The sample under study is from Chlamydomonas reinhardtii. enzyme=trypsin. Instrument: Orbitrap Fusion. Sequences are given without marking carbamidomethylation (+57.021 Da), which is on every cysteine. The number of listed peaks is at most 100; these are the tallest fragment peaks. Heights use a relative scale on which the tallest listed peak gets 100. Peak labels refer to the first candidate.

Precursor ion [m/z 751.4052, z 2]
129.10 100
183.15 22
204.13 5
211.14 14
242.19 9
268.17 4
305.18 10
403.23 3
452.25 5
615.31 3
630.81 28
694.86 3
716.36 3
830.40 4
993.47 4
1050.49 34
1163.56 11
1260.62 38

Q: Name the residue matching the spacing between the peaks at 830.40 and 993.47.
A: Subtraction gives 163.07, which matches the residue mass of tyrosine (Y) (163.06).

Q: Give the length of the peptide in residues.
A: The peptide has 13 residues.

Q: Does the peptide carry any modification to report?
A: No, none to report.

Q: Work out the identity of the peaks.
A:
  204.13 y2 +GK
  305.18 y3 +T
  452.25 y4 +F
  615.31 y5 +Y
  716.36 y6 +T
  830.40 y7 +N
  993.47 y8 +Y
  1050.49 y9 +G
  1163.56 y10 +L
  1260.62 y11 +P
  630.81 y11^2
  694.86 y12^2 +K
  242.19 b2 +LK
  129.10 y1-H2O
  183.15 internal PL-CO
  211.14 internal PL
  268.17 internal PLG

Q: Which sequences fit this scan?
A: LKPLGYNTYFTGK, probability 99%